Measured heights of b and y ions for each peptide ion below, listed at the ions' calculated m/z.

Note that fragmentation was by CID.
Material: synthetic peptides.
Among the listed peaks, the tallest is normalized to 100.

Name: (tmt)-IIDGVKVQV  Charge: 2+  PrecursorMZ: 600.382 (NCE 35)
315.203=1 <y6^2+>;
343.254=32 <b1>;
345.213=2 <y3>;
372.716=5 <y7^2+>;
428.279=8 <b6^2+>;
429.258=100 <y8^2+>;
456.338=18 <b2>;
473.308=1 <y4>;
477.813=3 <b7^2+>;
541.842=52 <b8^2+>;
571.365=8 <b3>;
572.377=34 <y5>;
628.387=3 <b4>;
727.455=25 <b5>;
744.425=5 <y7>;
855.550=4 <b6>;
857.509=3 <y8>;
1082.677=2 <b8>

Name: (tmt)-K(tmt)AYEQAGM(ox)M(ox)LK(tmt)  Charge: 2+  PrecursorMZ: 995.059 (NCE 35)
376.276=57 <y1>;
489.360=16 <y2>;
539.818=2 <b5^2+>;
587.428=48 <b1>;
603.848=8 <b7^2+>;
636.395=19 <y3>;
658.465=23 <b2>;
677.365=2 <b8^2+>;
750.883=5 <b9^2+>;
783.431=15 <y4>;
821.529=38 <b3>;
840.452=22 <y5>;
911.489=37 <y6>;
950.571=100 <b4>;
1039.548=21 <y7>;
1078.630=37 <b5>;
1149.667=51 <b6>;
1168.590=21 <y8>;
1206.688=24 <b7>;
1331.654=21 <y9>;
1353.724=14 <b8>;
1402.691=37 <y10>;
1500.759=8 <b9>;
1613.843=22 <b10>

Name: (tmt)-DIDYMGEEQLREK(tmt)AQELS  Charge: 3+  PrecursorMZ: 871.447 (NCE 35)
345.197=15 <b1>;
458.281=5 <b2>;
573.308=53 <b3>;
595.341=1 <y8^2+>;
651.883=3 <y9^2+>;
715.912=12 <y10^2+>;
736.371=17 <b4>;
780.433=28 <y11^2+>;
844.954=4 <y12^2+>;
854.906=4 <b12^2+>;
904.530=8 <y6>;
924.433=7 <b6>;
938.985=8 <y14^2+>;
1020.517=100 <y15^2+>;
1033.573=8 <y7>;
1053.476=19 <b7>;
1069.054=7 <b14^2+>;
1078.031=15 <y16^2+>;
1133.083=3 <b15^2+>;
1134.573=27 <y17^2+>;
1182.519=12 <b8>;
1189.674=4 <y8>;
1197.604=4 <b16^2+>;
1310.577=3 <b9>;
1423.661=1 <b10>

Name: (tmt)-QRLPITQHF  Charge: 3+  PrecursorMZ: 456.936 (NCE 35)
166.086=10 <y1>;
257.669=5 <b2^2+>;
303.145=7 <y2>;
314.211=2 <b3^2+>;
358.229=3 <b1>;
362.737=2 <b4^2+>;
371.698=2 <y6^2+>;
419.279=6 <b5^2+>;
428.240=6 <y7^2+>;
431.204=2 <y3>;
469.803=7 <b6^2+>;
532.251=3 <y4>;
533.832=96 <b7^2+>;
602.362=100 <b8^2+>;
742.388=3 <y6>;
1066.657=3 <b7>